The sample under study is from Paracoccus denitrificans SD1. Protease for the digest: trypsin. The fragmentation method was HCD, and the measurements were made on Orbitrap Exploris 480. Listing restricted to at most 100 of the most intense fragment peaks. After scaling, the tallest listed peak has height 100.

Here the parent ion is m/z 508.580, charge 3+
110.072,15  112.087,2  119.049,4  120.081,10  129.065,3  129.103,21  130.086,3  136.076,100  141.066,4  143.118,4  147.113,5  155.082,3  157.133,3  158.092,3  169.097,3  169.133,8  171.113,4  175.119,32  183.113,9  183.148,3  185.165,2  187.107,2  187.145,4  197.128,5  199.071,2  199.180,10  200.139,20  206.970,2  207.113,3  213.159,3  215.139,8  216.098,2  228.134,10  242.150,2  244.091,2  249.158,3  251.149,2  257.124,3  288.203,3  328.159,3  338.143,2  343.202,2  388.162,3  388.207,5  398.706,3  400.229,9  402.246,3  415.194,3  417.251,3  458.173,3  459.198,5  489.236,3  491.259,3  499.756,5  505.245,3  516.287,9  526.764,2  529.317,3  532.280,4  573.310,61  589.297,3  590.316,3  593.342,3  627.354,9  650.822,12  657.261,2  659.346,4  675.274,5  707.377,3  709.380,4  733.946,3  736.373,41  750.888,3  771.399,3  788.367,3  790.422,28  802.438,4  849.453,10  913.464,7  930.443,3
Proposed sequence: MGAQASELYGNNIR (confidence 0.99)
Modifications: none
Calculated mass: 1522.7198 Da
Matched intensity: 52%
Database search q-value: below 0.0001
Protein match: NAD(P) transhydrogenase subunit alpha (Pden_4048, A1B9C0)
Location: 324-337
Taxon: Paracoccus denitrificans
Observed mass: 1522.718 Da
Peak identities: 112.087 imm R-NH3, 129.065 GA internal, 136.076 imm Y, 158.092 y1-NH3, 175.119 y1, 200.139 NI-CO internal, 228.134 NI internal, 257.124 GAQ internal, 288.203 y2, 328.159 GAQA internal, 388.162 b4, 402.246 y3, 459.198 b5, 516.287 y4, 573.310 y5, 657.261 b7-H2O, 675.274 b7, 736.373 y6, 788.367 b8, 849.453 y7